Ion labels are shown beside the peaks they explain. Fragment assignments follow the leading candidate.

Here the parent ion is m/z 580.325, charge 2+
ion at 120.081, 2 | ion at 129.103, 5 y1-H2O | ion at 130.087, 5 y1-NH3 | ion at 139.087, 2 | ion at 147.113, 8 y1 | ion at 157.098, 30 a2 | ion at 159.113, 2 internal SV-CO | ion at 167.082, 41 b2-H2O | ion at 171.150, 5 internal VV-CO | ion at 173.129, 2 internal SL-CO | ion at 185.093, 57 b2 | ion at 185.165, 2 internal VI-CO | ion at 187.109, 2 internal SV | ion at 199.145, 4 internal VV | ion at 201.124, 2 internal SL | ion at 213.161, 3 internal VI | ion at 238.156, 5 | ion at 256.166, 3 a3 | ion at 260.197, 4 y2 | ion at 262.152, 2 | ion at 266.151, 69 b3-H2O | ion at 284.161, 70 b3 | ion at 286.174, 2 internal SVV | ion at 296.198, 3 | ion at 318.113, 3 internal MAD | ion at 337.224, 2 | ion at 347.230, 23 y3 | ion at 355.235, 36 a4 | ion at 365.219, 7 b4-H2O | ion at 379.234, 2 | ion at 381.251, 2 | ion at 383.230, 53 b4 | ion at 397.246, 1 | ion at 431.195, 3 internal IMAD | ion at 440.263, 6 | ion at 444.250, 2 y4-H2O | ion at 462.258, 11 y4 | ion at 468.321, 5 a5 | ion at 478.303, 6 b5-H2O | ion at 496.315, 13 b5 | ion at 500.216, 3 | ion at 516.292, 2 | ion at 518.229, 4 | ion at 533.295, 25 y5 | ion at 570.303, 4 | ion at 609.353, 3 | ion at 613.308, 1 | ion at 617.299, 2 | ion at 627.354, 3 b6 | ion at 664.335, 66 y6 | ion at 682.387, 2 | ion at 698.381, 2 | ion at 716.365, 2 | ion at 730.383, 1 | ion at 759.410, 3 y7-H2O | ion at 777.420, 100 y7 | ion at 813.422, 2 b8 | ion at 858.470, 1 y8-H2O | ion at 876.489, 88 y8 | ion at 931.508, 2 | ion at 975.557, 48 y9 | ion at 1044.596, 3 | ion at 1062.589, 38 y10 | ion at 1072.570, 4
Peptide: PSVVIMADSLK [confident]
Modified residues: none
Formula: C51H90N12O16S
Calculated monoisotopic mass: 1158.6318 Da
Explained intensity: 93%
Organism: Homo sapiens
Measured neutral mass: 1158.635 Da
Order taken from the database: none

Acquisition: The sample was sourced from Homo sapiens. Fragmented by HCD.